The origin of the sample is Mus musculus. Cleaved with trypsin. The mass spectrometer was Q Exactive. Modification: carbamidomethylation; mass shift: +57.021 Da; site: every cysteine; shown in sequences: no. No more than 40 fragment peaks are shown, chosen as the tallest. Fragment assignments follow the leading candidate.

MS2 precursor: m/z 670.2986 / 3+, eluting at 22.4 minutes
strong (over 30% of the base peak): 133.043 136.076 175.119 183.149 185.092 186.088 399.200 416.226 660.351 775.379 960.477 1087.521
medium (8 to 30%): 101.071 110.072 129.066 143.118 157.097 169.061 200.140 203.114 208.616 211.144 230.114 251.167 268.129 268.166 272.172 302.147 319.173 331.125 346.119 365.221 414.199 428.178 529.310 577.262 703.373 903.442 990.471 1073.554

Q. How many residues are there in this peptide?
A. Residue count: 18.

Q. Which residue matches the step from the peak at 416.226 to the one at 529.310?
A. The difference is 113.084, which corresponds to leucine or isoleucine (L/I), residue mass 113.084.

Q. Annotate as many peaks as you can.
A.
- y1 +R, 175.12
- y3 +GS, 319.17
- y4 +P, 416.23
- y4++, 208.62
- y5 +L, 529.31
- y6 +M, 660.35
- y7 +D, 775.38
- y8 +Q, 903.44
- y9 +S, 990.47
- y10 +P, 1087.52
- b2 +GQ, 186.09
- b3 +C, 346.12
- y3-NH3, 302.15
- y4-NH3, 399.20
- b2-NH3, 169.06
- internal PS-CO, 157.10
- internal LP-CO, 183.15
- internal PS, 185.09
- internal LP, 211.14
- internal TQ, 230.11
- internal LPG, 268.17
- internal SQD, 331.13
- internal PSTQ, 414.20
- internal PSQD, 428.18
- internal PSTQY, 577.26
- Imm-Q, 101.07
- Imm-C(cam), 133.04
- Imm-Y, 136.08

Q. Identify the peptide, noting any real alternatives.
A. {"GQCPSTQYPSQDMLPGSR": "99%"}

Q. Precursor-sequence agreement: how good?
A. Calculated m/z 670.2999 implies an error of -1.9 ppm.